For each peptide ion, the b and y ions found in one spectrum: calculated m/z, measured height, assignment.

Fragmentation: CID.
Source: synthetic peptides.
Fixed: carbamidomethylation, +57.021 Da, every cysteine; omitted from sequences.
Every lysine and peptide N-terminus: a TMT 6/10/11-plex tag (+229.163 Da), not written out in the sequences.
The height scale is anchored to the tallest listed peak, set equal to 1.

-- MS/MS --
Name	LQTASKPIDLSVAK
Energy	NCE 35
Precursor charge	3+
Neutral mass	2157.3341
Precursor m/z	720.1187
Mass | norm. int. | Annotation
1412.851 | 0.02 | b9
1184.740 | 0.01 | b7
1087.688 | 0.03 | b6
1071.661 | 0.19 | y8
908.551 | 0.17 | y13++
892.040 | 0.16 | b13++
861.524 | 0.14 | y6
856.522 | 0.13 | b12++
844.522 | 0.11 | y12++
806.987 | 0.18 | b11++
793.998 | 0.08 | y11++
763.471 | 0.20 | b10++
758.479 | 0.06 | y10++
746.497 | 0.56 | y5
730.430 | 0.03 | b5
714.963 | 0.02 | y9++
706.929 | 1.00 | b9++
649.416 | 0.18 | b8++
643.398 | 0.09 | b4
633.413 | 0.25 | y4
592.874 | 0.06 | b7++
572.361 | 0.12 | b3
546.381 | 0.09 | y3
544.347 | 0.33 | b6++
536.334 | 0.01 | y8++
487.808 | 0.03 | y7++
471.313 | 0.07 | b2
447.313 | 0.17 | y2
431.266 | 0.03 | y6++
376.276 | 0.34 | y1
373.752 | 0.02 | y5++
343.254 | 0.10 | b1
273.694 | 0.02 | y3++